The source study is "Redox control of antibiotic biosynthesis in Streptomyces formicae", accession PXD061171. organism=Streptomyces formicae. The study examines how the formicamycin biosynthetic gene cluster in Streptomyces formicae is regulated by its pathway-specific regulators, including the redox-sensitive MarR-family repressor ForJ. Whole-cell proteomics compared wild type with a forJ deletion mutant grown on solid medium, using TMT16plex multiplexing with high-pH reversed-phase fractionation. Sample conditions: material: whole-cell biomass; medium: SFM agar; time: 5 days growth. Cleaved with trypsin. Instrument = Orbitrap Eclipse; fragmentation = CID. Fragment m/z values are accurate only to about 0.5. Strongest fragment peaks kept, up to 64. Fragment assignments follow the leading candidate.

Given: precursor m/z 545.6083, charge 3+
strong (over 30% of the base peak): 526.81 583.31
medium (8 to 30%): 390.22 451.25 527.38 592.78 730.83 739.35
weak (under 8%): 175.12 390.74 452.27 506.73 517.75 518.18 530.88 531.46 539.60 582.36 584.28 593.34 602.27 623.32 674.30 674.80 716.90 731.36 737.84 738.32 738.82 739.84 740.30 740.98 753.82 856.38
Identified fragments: y1 at 175.12, y3 at 451.25, y5 at 623.32, y6²⁺ at 390.22, y9²⁺ at 526.81, b2 at 583.31, b5 at 856.38, b8²⁺ at 592.78, b9²⁺ at 674.30, b10²⁺ at 730.83, parent-H2O³⁺ at 539.60, y3 M+1 at 452.27
Sequences that fit: {"[TMTpro]-YDTGDRGDYLR": "near certain"}
Modified residues: a TMTpro tag on the N-terminus
Formula: C64[13C]7H108N18[15N]2O24
Monoisotopic mass: 1633.8021 Da
Mass error: +0.6 ppm
Intensity explained: 66%
Bonds covered: 6 of 10
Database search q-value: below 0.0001
Observed mass: 1633.803 Da
Order taken from the database: Y1-D2, T3-D5, G7-D8